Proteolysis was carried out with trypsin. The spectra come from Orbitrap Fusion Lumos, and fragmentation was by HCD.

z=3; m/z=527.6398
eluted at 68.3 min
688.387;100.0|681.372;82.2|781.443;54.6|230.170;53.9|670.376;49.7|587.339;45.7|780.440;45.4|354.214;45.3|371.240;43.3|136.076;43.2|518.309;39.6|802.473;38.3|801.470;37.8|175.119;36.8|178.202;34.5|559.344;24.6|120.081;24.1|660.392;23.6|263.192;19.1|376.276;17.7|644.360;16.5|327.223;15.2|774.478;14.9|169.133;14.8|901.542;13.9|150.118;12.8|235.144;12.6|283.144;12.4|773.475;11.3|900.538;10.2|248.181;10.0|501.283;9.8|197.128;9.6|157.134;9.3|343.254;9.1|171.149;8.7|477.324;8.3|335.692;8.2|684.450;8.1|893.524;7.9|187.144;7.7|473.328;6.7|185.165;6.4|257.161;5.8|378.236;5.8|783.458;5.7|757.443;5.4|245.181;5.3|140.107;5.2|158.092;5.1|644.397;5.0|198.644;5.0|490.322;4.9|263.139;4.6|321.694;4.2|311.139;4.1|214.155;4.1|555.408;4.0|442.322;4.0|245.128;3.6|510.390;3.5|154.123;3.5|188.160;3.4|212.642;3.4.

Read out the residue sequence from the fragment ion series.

Given a precursor m/z of 527.6398 and a charge of 3+, the neutral mass equals 1579.898 Da.

y ions: C-terminus first, starting mass water plus a proton (19.018):
y1 175.119: +156.101 = R
y3 371.240: +196.121 = perhaps P + V (order unknown)
y4 518.309: +147.069 = F
y5 681.372: +163.063 = Y
y6 780.440: +99.068 = V
y7 893.524: +113.084 = L/I
Last y ion to whole peptide (MH+): 687.38 = a gap (residues unknown)

b-ion ladder, read starting at the N-terminus, from a single proton (1.007):
b1 327.223: +326.216 = P with the terminal +229.16
b3 587.339: +260.116 = perhaps L/I + M(+15.99), or P + Y (order unknown)
b4 688.387: +101.048 = T
b5 801.470: +113.083 = L/I
b6 900.538: +99.068 = V

What the steps support is [TMT6plex]-P[260.116 Da]TLVYF[196.121 Da]R; they leave the rest open. Any L could be I.

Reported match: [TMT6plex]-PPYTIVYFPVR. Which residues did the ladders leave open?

260.116 = PY (calculated 260.116)
196.121 = PV (calculated 196.121)
The peptide's calculated mass is 1579.897 Da.

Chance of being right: 99%
Fragment ions: {"b4": 688.387, "y5": 681.372, "cleaved tag": 230.170, "b4-H2O": 670.376, "b3": 587.339, "y6": 780.440, "y3-NH3": 354.214, "y3": 371.240, "Y immonium": 136.076, "y4": 518.309, "b5 isotope": 802.473, "b5": 801.470, "y1": 175.119, "a3": 559.344, "F immonium": 120.081, "a4": 660.392, "b1": 327.223, "internal PV-CO": 169.133, "internal VY-CO": 235.144, "internal YF-CO": 283.144, "a5": 773.475, "b6": 900.538, "y4-NH3": 501.283, "internal PV": 197.128, "y7": 893.524, "y2-NH3": 257.161, "b5-H2O": 783.458, "y1-NH3": 158.092, "internal VY": 263.139, "internal YF": 311.139, "internal FP": 245.128}